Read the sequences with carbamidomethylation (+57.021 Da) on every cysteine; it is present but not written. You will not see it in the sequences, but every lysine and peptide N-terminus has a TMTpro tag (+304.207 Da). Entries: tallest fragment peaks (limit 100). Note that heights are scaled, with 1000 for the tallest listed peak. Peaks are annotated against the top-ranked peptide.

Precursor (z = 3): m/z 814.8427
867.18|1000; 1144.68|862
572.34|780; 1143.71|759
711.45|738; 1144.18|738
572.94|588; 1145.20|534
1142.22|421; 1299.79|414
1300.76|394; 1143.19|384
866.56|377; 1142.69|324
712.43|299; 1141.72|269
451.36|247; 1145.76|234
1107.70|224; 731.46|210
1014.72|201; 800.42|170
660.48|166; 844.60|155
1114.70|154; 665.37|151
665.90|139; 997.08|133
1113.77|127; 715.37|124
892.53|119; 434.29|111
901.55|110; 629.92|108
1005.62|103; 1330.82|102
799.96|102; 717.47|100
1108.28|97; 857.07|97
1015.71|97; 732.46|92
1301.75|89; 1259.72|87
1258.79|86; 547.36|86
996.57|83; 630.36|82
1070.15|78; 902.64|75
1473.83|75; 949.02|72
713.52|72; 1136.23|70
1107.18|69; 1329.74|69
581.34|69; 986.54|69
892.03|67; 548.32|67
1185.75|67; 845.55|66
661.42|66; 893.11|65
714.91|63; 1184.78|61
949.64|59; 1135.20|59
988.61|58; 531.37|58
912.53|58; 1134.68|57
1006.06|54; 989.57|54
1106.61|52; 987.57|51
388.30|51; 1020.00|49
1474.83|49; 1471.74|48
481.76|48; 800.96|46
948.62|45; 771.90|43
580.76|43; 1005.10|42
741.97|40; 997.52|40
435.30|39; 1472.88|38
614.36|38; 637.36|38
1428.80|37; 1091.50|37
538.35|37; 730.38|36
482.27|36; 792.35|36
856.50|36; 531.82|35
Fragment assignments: 434.29 b1, 435.30 b1 13C, 451.36 y1, 547.36 b2, 572.34 y4++, 614.36 y2, 629.92 y5++, 660.48 b3, 661.42 b3 13C, 711.45 y3, 712.43 y3 13C, 715.37 y7++, 731.46 b4, 732.46 b4 13C, 800.42 y9++, 844.60 b5, 845.55 b5 13C, 856.50 y10++, 866.56 b11++, 892.53 y11++, 901.55 b6, 902.64 b6 13C, 948.62 y12++, 1005.62 y13++, 1014.72 b7, 1015.71 b7 13C, 1113.77 b8, 1143.71 y4, 1184.78 b9, 1258.79 y5, 1299.79 b10, 1300.76 b10 13C, 1329.74 y6
Best candidate: ELIALGLVADKPYK - very strong
Modified residues: only the fixed ones
Calculated mass: 2441.5079 Da
Bonds covered: 13 of 13
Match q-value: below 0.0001
Stretches of unproven order: none

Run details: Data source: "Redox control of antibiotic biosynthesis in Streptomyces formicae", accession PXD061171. The sample was prepared from Streptomyces formicae. The sample: material: whole-cell biomass; medium: SFM agar; time: 5 days growth. Digestion of the proteins employed trypsin. Fragment spectra were generated by CID and measured on Orbitrap Eclipse. Low-resolution MS/MS; allow 0.5 m/z on fragment masses.